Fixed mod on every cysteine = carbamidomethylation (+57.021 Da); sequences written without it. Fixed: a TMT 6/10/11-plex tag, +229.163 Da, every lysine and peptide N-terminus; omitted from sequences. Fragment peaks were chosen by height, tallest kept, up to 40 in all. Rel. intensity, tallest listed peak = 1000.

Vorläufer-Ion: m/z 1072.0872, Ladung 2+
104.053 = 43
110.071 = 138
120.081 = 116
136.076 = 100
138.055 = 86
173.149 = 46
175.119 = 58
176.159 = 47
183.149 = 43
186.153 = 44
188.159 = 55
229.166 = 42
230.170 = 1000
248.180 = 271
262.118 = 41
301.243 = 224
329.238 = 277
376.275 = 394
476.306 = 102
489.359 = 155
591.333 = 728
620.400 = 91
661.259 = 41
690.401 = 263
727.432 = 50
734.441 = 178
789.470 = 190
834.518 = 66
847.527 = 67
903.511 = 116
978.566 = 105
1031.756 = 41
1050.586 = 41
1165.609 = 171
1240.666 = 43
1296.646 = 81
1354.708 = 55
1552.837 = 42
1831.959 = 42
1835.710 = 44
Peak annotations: 376.275 = y1; 489.359 = y2; 620.400 = y3; 734.441 = y4; 847.527 = y5; 978.566 = y6; 1240.666 = y8; 1354.708 = y9; 1552.837 = y11; 329.238 = b1; 476.306 = b2; 591.333 = b3; 690.401 = b4; 789.470 = b5; 903.511 = b6; 1050.586 = b7; 1165.609 = b8; 1296.646 = b9; 301.243 = a1; 262.118 = int NF; 104.053 = imm(M); 120.081 = imm(F); 230.170 = intact tag
Call: VFDVVNFDMINMLK (99%)
Monoisotopic mass: 2142.1623 Da
Bonds covered: 13 of 13
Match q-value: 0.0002
Source protein: Peptidylprolyl isomerase domain and WD repeat-containing protein 1 (Ppwd1, Q8CEC6)
Protein's organism: Mus musculus
Precursor neutral mass: 2142.160 Da
Order taken from the database: none

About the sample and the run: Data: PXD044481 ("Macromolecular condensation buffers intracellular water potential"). The analysed material came from Mus musculus. The sample: material: primary lung fibroblasts; tmt channels: control, hypoosmotic, hyperosmotic, low temperature, high temperature (duplicates) mixed in one run. The protease used was trypsin. Acquisition details: instrument Q Exactive, fragmentation HCD.